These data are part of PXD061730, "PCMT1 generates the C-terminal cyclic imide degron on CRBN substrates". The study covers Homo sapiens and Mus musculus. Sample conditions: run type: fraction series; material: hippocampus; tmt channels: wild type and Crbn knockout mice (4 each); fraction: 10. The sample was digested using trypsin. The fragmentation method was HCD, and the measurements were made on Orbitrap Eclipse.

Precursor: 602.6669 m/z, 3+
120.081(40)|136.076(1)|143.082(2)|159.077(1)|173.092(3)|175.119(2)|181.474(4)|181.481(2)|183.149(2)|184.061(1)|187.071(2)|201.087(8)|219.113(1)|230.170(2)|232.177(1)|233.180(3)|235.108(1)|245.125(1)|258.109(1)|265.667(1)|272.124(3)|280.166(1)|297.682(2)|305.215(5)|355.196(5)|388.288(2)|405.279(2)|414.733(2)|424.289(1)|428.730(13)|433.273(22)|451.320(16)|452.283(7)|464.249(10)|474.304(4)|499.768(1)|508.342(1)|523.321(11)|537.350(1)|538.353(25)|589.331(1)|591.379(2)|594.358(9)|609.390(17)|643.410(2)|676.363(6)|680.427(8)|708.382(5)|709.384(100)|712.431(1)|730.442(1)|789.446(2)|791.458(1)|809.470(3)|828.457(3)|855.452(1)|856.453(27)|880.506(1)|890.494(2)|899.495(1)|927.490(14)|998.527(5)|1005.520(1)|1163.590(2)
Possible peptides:
  (tmtpro)-QPLSADTLSDVLSR | fairly confident
Modifications: a TMTpro tag on the N-terminus; Monoisotopic mass: 1804.9855 Da; Matched intensity: 13%; Protein match: FRY like transcription coactivator (Fryl, F8VQ05); Location: 1839-1852; Taxon: Mus musculus; Neutral mass: 1804.979 Da; Order not fixed by the main ion series: P2-L3, V11-S13
Peak annotations: y(1) (175.119), y(2)-NH3 (245.125), cleaved tag (305.215), a(1) (405.279), b(1) (433.273), y(4) (474.304), y(5) (589.331), b(3) (643.410), y(6) (676.363), b(4)-H2O (712.431), b(4) (730.442), y(7) (789.446), y(8) (890.494), y(9) (1005.520), y(11) (1163.590)
Apparently also in the isolation window: (tmtpro)-FAADFAAEAASK(tmtpro), charge 3, m/z 603.00; its peaks: y(1) (451.320), b(2) (523.321), y(2) (538.353), b(3) (594.358), y(3) (609.390), y(4) (680.427), b(4) (709.384), y(5) (809.470), b(5) (856.453), y(6) (880.506), b(6) (927.490), b(7) (998.527)